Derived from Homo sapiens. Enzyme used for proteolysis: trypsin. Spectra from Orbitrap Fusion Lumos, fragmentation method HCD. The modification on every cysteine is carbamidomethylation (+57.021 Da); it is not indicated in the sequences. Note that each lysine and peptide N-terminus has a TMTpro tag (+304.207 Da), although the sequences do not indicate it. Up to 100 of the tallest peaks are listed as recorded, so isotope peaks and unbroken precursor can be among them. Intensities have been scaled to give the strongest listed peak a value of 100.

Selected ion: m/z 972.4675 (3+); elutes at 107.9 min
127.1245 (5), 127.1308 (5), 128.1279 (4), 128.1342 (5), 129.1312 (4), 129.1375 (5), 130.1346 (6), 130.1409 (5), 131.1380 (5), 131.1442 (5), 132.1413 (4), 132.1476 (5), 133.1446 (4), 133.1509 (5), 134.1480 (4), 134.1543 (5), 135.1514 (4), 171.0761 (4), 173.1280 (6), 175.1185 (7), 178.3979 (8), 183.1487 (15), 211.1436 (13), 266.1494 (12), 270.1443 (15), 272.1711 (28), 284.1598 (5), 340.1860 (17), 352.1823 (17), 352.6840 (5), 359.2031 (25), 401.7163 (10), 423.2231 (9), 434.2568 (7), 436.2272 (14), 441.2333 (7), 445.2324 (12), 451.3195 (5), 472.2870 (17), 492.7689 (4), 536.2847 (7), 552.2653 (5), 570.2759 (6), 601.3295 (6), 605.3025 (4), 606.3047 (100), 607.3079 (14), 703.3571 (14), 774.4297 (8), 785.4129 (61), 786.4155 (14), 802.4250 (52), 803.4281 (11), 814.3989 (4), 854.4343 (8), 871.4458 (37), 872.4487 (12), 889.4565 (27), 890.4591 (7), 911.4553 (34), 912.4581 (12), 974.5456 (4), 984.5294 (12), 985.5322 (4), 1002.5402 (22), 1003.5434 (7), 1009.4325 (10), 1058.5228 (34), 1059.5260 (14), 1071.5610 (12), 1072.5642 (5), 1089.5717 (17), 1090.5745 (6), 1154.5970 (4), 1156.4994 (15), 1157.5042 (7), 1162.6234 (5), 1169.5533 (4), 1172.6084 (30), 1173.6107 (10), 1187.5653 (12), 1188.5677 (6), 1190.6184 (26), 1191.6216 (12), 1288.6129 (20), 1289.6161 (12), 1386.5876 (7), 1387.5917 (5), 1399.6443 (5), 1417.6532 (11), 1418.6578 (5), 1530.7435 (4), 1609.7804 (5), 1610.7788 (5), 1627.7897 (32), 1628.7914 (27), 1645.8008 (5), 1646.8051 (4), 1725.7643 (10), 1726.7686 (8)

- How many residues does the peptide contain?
  Peptide length = 24 residues.

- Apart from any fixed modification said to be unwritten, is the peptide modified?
  Yes (phosphorylation on S17).

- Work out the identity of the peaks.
  175.12 y1+ +R | 272.17 y2+ +P | 359.20 y3+ +S | 472.29 y4+ +L | 601.33 y5+ +E | 785.41 y7+ +PS | 1009.43 y9+ +GS(ph) | 1156.50 y10+ +F | 1386.59 y12+ +TE | 1725.76 y15+ +PLE | 434.26 b1+ +E | 606.30 b3+ +GD | 703.36 b4+ +P | 802.43 b5+ +V | 889.46 b6+ +S | 1002.54 b7+ +L | 1089.57 b8+ +S | 1190.62 b9+ +T | 854.43 y8-H3PO4+ | 911.46 y9-H3PO4+ | 1058.52 y10-H3PO4+ | 1187.57 y11-H3PO4+ | 1288.61 y12-H3PO4+ | 1417.65 y13-H3PO4+ | 1530.74 y14-H3PO4+ | 1627.79 y15-H3PO4+ | 814.40 y15-H3PO4++ | 871.45 b6-H2O+ | 984.53 b7-H2O+ | 1071.56 b8-H2O+ | 1172.61 b9-H2O+ | 774.43 a5+ | 974.55 a7+ | 1162.62 a9+ | 183.15 int(PL-CO) | 211.14 int(PL) | 266.15 int(PVS-H2O) | 284.16 int(PVS) | 340.19 int(PLE) | 441.23 int(TPLE) | 570.28 int(PLETE) | 127.12 tag reporter | 127.13 tag reporter | 128.13 tag reporter | 128.13 tag reporter | 129.13 tag reporter | 129.14 tag reporter | 130.13 tag reporter | 130.14 tag reporter | 131.14 tag reporter | 131.14 tag reporter | 132.14 tag reporter | 132.15 tag reporter | 133.14 tag reporter | 133.15 tag reporter | 134.15 tag reporter | 134.15 tag reporter | 135.15 tag reporter | 607.31 b3+ M+1 | 786.42 y7+ M+1 | 803.43 b5+ M+1 | 872.45 b6-H2O+ M+1 | 890.46 b6+ M+1 | 912.46 y9-H3PO4+ M+1 | 985.53 b7-H2O+ M+1 | 1003.54 b7+ M+1 | 1059.53 y10-H3PO4+ M+1 | 1072.56 b8-H2O+ M+1 | 1090.57 b8+ M+1 | 1157.50 y10+ M+1 | 1173.61 b9-H2O+ M+1 | 1188.57 y11-H3PO4+ M+1 | 1191.62 b9+ M+1 | 1289.62 y12-H3PO4+ M+1 | 1387.59 y12+ M+1 | 1418.66 y13-H3PO4+ M+1 | 1628.79 y15-H3PO4+ M+1 | 1726.77 y15+ M+1

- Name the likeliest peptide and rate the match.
  EGDPVSLSTPLETEFGS(ph)PSELSPR
Estimated probability: 99%

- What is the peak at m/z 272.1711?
  m/z 272.1711 = y2+; the last 2 residues (PR), charge 1+.

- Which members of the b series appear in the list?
  b1, b3, b4, b5, b6, b7, b8 and b9.